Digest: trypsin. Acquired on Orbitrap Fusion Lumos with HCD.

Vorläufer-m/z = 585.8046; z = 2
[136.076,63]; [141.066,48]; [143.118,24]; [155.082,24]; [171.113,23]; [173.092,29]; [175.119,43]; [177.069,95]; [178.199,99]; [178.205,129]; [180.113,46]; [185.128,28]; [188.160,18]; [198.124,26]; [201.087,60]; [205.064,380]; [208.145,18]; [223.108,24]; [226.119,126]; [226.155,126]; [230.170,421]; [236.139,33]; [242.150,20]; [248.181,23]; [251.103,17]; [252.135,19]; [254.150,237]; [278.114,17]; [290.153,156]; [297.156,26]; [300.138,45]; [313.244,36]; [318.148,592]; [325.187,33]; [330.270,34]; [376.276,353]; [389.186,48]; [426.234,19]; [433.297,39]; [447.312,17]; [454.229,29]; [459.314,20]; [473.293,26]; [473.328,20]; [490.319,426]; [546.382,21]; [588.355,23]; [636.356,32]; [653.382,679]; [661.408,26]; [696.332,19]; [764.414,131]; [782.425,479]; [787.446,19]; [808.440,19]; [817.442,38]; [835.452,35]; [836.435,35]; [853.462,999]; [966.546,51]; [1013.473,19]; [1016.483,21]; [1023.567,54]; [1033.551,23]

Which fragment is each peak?
376.276 y1 +K[TMT6plex] | 490.319 y2 +N | 653.382 y3 +Y | 782.425 y4 +E | 853.462 y5 +A | 966.546 y6 +I | 1023.567 y7 +G | 205.064 b2 +M[Oxidation]G | 318.148 b3 +I | 389.186 b4 +A | 473.293 y2-NH3 | 636.356 y3-NH3 | 764.414 y4-H2O | 835.452 y5-H2O | 836.435 y5-NH3 | 141.066 b2-CH4SO | 254.150 b3-CH4SO | 300.138 b3-H2O | 325.187 b4-CH4SO | 454.229 b5-CH4SO | 177.069 a2 | 290.153 a3 | 143.118 internal-GI-CO | 171.113 internal-GI | 173.092 internal-AE-CO | 185.128 internal-IA | 201.087 internal-AE | 242.150 internal-GIA | 278.114 internal-YN | 136.076 imm(Y) | 230.170 intact tag

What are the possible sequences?
M[Oxidation]GIAEYNK[TMT6plex] [very high]

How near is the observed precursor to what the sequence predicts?
Calculation gives m/z 585.8050, hence an error of -0.6 ppm.

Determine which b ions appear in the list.
b2, b3 and b4.

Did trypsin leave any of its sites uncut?
Zero missed sites.

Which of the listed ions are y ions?
y1, y2, y3, y4, y5, y6 and y7.